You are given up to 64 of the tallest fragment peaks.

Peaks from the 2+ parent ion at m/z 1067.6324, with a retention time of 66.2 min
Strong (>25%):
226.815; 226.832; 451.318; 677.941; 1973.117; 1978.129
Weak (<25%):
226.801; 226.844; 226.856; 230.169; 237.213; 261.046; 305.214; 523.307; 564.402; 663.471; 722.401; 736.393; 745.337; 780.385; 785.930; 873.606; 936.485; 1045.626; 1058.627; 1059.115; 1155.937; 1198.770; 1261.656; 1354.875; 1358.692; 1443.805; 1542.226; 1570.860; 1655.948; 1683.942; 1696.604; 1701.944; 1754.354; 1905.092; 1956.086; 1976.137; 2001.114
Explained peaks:
y1 451.32
y2 564.40
y3 663.47
y5 873.61
y8 1198.77
y9 1354.88
y9²⁺ 677.94
b5 780.39
b6 936.49
b9 1261.66
b10 1358.69
b11²⁺ 736.39
b12 1570.86
b12²⁺ 785.93
b13 1683.94
a13 1655.95
precursor-H2O²⁺ 1058.63
precursor-NH3²⁺ 1059.12
whole tag 305.21
Peptide matches: {"(+304.21)-TGAMDRPVEPIVIK(+304.21)": "99%"}
Cleavages seen: 7 of 13
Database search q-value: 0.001
Protein match: Peptidyl-prolyl cis-trans isomerase (ppiA, Q6MRB4)
Location: 192-205
Neutral mass: 2133.250 Da

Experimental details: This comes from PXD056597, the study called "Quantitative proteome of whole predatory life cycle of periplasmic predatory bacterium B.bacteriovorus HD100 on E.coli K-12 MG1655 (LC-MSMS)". Sample from Bdellovibrio bacteriovorus HD100. Recorded for this sample: strain: HD100 and K-12 MG1655; material: cell pellet; genotype: wild type; medium: Ca/HEPES buffer. The peptides come from proteins digested with trypsin. Acquired on Orbitrap Fusion Lumos.